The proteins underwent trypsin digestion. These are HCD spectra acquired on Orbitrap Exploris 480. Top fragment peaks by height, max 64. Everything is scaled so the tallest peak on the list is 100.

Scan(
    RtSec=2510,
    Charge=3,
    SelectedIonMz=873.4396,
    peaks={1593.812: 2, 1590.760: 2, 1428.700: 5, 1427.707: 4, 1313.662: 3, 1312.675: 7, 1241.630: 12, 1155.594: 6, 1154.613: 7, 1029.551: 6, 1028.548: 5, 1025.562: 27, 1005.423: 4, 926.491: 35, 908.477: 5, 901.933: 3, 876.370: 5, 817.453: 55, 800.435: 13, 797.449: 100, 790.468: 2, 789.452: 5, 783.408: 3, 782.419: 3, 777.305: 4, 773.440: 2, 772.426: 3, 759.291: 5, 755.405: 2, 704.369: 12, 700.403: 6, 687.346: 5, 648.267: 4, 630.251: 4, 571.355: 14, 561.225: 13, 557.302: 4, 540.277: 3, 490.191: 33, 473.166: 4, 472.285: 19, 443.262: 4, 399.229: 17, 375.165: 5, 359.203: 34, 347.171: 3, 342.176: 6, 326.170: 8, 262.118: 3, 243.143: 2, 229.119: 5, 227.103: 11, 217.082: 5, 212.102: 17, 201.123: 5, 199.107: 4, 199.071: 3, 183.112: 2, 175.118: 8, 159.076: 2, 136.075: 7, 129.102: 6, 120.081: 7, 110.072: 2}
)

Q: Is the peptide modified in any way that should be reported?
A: None.

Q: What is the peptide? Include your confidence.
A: KNTVNFIPNYDASEVEPEVLPSR
ID confidence: very strong
Could also be: none

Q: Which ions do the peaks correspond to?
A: 797.449: y7, 817.453: b7, 926.491: y8, 359.203: y3, 490.191: internal PNYD, 1025.562: y9, 472.285: y4, 399.229: y7 2+, 212.102: internal PN, 571.355: y5, 800.435: b7-NH3, 561.225: internal PNYDA, 1241.630: y11, 704.369: b6, 227.103: internal EP, 326.170: internal VEP, 175.118: y1, 136.075: imm. Y, 120.081: imm. F, 1312.675: y12, 1029.551: b9 isotope, 700.403: y6, 342.176: y3-NH3, 687.346: b6-NH3, 375.165: internal PNY, 1028.548: b9, 1428.700: y13 isotope, 229.119: internal EV, 217.082: internal SE, 908.477: y8-H2O, 201.123: internal TV, 557.302: b5, 443.262: b4, 1427.707: y13, 199.107: internal EP-CO, 199.071: internal SE-H2O, 262.118: internal NF, 540.277: b5-NH3, 159.076: internal AS, 243.143: b2, 183.112: internal TV-H2O, 1590.760: y14

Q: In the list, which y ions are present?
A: y1, y3, y4, y5, y6, y7, y8, y9, y11, y12, y13 and y14.

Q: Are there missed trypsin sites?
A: Yes: after K1 (1 in all).